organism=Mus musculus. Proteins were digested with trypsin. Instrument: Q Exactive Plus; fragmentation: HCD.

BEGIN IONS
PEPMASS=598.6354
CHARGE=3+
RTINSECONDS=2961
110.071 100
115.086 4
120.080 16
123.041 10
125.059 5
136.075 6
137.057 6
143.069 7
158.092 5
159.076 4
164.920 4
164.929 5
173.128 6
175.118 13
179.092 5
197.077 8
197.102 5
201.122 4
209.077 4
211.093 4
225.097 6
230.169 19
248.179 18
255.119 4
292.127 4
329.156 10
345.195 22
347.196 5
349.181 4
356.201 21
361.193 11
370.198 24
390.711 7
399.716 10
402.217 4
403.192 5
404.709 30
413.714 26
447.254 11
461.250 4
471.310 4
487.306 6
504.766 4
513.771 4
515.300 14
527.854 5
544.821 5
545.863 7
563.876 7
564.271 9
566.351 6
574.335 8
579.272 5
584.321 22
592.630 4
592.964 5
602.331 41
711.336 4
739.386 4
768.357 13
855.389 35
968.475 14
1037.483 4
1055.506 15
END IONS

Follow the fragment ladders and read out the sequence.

A neutral mass of 1792.884 Da follows from the precursor at m/z 598.6354 with charge 3+.

Start at 19.018 (water plus a proton) and follow the y series from the C-terminus:
y1 175.118: +156.100 = R
y3 349.181: +174.063 = a mass that would fit S + S
y5 564.271: +215.090 = perhaps N + T, or Q + S (order unknown)
y6 711.336: +147.065 = F
y7 768.357: +57.021 = G
y8 855.389: +87.032 = S
y9 968.475: +113.086 = L/I
y10 1055.506: +87.031 = S
From the last y ion to the whole peptide (MH+): 738.39 = a gap (residues unknown)

b series, N-terminal residue first, counted from a proton (1.007):
b1 345.195: +344.188 = a mass that would fit D, after taking off the terminal +229.16
b2 402.217: +57.022 = G
b3 515.300: +113.083 = L/I
b4 602.331: +87.031 = S
b5 739.386: +137.055 = H

Sequence with mass gaps: [344.188]GLSHSLSGF[215.090][174.063]R. L stands for leucine or isoleucine, which have the same mass.

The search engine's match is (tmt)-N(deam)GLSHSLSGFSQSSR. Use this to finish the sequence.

Gap 344.188 -> (tmt)-N(deam) (344.190)
Gap 215.090 -> SQ (215.091)
Gap 174.063 -> SS (174.064)
The whole peptide comes to 1792.891 Da, against 1792.884 measured.

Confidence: firm
Peaks accounted for: 110.071 = imm(H); 602.331 = b_4+; 855.389 = y_8+; 404.709 = b_6-H2O++; 413.714 = b_6++; 370.198 = b_5++; 584.321 = b_4-H2O+; 345.195 = b_1+; 230.169 = cleaved tag; 120.080 = imm(F); 1055.506 = y_10+; 515.300 = b_3+; 968.475 = y_9+; 175.118 = y_1+; 768.357 = y_7+; 361.193 = b_5-H2O++; 564.271 = y_5+; 574.335 = a_4+; 487.306 = a_3+; 173.128 = LS-CO internal; 225.097 = SH internal; 158.092 = y_1-NH3+; 592.964 = parent-NH3+++; 197.102 = SH-CO internal; 402.217 = b_2+; 592.630 = parent-H2O+++; 461.250 = b_7-H2O++; 504.766 = b_8-H2O++; 292.127 = SGF internal; 711.336 = y_6+; 201.122 = LS internal; 739.386 = b_5+; 349.181 = y_3+; 513.771 = b_8++